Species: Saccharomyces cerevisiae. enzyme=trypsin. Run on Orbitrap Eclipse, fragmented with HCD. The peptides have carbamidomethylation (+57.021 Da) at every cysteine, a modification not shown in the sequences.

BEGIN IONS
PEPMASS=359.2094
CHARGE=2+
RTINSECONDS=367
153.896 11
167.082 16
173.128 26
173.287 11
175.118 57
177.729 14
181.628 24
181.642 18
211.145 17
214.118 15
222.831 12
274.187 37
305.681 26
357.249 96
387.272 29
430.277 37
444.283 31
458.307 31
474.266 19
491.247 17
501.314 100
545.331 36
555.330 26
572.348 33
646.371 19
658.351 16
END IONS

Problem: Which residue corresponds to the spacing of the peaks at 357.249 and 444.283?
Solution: The interval measures 87.034 and matches serine (S), residue mass 87.032.

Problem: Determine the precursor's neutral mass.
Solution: 716.404 Da [(m/z − 1.00728) × 2].

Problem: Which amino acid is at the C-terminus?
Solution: K, lysine.

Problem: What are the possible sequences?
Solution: ATTSPLK
Reliability: secure

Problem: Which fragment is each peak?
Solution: y3 = 357.249; y4 = 444.283; y5 = 545.331; y6 = 646.371